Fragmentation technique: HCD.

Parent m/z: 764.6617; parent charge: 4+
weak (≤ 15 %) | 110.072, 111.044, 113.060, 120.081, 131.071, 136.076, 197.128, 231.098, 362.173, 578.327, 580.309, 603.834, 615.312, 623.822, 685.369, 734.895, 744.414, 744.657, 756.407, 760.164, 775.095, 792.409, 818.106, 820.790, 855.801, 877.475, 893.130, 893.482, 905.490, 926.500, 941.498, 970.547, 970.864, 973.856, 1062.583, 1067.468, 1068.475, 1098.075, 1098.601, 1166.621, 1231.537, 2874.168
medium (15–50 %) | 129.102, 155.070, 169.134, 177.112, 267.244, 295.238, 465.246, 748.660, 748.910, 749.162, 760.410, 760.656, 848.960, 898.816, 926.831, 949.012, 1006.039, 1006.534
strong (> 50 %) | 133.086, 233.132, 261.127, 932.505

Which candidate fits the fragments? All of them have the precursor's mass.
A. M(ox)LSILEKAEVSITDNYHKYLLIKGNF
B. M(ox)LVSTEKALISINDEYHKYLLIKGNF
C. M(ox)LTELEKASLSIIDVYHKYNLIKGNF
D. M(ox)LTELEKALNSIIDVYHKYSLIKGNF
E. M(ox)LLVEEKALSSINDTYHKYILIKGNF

Answer: D
Matched b and y ions per candidate: 4 for A, 4 for B, 11 for C, 22 for D and 5 for E.

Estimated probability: 99%
Fragment ions: 233.132: a2, 932.505: y24^3, 261.127: b2, 748.910: precursor-64^4 M+1, 848.960: y14^2, 749.162: precursor-64^4 M+2, 760.656: precursor-17^4 M+1, 760.410: precursor-17^4, 748.660: precursor-64^4, 1006.534: y17^2 M+1, 1006.039: y17^2, 465.246: y4, 898.816: y23^3, 949.012: y16^2, 905.490: y15^2, 734.895: y12^2, 855.801: y22^3, 792.409: y13^2, 941.498: y8, 362.173: b3, 760.164: precursor-18^4, 1098.075: y19^2, 110.072: H immonium, 1062.583: y18^2, 603.834: y10^2, 120.081: F immonium, 197.128: b2-64, 818.106: y21^3, 615.312: b11-17^2, 136.076: Y immonium, 623.822: b11^2, 775.095: y20^3, 231.098: internal TE, 685.369: y11^2, 578.327: y5, 580.309: b10^2